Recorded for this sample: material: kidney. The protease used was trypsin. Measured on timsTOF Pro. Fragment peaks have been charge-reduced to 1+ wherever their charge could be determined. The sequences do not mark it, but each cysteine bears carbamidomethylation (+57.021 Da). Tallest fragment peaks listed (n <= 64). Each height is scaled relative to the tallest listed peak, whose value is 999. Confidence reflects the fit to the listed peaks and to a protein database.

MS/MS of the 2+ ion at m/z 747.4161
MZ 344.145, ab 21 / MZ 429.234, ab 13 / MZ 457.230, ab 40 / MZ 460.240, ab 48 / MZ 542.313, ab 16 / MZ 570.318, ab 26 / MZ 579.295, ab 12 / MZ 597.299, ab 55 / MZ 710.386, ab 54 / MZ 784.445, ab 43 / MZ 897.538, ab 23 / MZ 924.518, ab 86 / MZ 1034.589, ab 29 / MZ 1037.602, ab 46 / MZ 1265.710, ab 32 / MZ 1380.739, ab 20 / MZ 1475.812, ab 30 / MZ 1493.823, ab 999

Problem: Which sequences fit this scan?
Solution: IDDLIK[hydroxyisobutyryl]LHPESK [0.90]

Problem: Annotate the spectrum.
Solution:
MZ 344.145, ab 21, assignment b3 / MZ 429.234, ab 13, assignment a4 / MZ 457.230, ab 40, assignment b4 / MZ 460.240, ab 48, assignment y4 / MZ 542.313, ab 16, assignment ? / MZ 570.318, ab 26, assignment b5 / MZ 579.295, ab 12, assignment y5-H2O / MZ 597.299, ab 55, assignment y5 / MZ 710.386, ab 54, assignment y6 / MZ 784.445, ab 43, assignment b6 / MZ 897.538, ab 23, assignment b7 / MZ 924.518, ab 86, assignment y7 / MZ 1034.589, ab 29, assignment b8 / MZ 1037.602, ab 46, assignment y8 / MZ 1265.710, ab 32, assignment y10 / MZ 1380.739, ab 20, assignment y11 / MZ 1475.812, ab 30, assignment ? / MZ 1493.823, ab 999, assignment p

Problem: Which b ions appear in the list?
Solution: b3, b4, b5, b6, b7 and b8.